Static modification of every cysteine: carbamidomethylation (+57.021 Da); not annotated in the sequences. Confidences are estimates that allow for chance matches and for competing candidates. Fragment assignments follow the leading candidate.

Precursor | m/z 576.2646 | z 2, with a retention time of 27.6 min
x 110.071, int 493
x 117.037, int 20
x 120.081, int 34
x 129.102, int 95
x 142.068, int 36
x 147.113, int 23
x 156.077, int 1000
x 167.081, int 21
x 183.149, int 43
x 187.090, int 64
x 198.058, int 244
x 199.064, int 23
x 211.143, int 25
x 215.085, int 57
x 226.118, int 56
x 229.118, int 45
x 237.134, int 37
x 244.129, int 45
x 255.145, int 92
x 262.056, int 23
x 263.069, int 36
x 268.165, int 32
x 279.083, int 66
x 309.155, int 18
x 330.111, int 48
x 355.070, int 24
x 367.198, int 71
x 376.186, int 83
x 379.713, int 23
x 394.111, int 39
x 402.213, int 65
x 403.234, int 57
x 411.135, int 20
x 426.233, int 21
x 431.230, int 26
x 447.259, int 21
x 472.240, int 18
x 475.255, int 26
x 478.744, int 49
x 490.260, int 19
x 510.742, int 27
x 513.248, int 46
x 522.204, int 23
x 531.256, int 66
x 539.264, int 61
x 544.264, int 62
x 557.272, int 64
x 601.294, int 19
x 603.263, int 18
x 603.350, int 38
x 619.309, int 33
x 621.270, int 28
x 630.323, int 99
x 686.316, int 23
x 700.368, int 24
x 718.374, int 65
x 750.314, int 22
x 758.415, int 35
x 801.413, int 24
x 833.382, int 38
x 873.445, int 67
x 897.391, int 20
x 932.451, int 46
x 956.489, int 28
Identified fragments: 156.077 (y1 +H), 255.145 (y2 +V), 402.213 (y3 +F), 531.256 (y4 +E), 630.323 (y5 +V), 758.415 (y6 +K), 379.713 (y6 2+), 873.445 (y7 +D), 510.742 (y8 2+ +M(+15.99)), 279.083 (b2 +MM(+15.99)), 394.111 (b3 +D), 522.204 (b4 +K), 621.270 (b5 +V), 750.314 (b6 +E), 897.391 (b7 +F), 237.134 (y2-H2O), 513.248 (y4-H2O), 478.744 (y8-CH4SO 2+), 215.085 (b2-CH4SO), 330.111 (b3-CH4SO), 557.272 (b5-CH4SO), 603.263 (b5-H2O), 686.316 (b6-CH4SO), 833.382 (b7-CH4SO), 932.451 (b8-CH4SO), 544.264 (parent-CH4SO 2+), 229.118 (VE internal), 244.129 (DK internal), 263.069 (M(+15.99)D internal), 376.186 (VEF internal), 472.240 (DKVE internal), 475.255 (VEFV internal), 110.071 (imm H), 120.081 (imm F)
Best hit: MM(+15.99)DKVEFVH
ID confidence: 90%
Not ruled out: M(+15.99)MDKVEFVH, 5%
The fragments leave the site open.
Mods: oxidation on M2; Chemical formula: C50H78N12O15S2; Precursor mass error: -0.4 ppm; Backbone bonds with an ion: 8 of 8; Protein match: Serine--tRNA ligase, cytoplasmic (SARS1, P49591); Organism: Homo sapiens; Residues whose order the peaks leave open: none

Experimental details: The analysed material came from Homo sapiens. Fragmentation | HCD.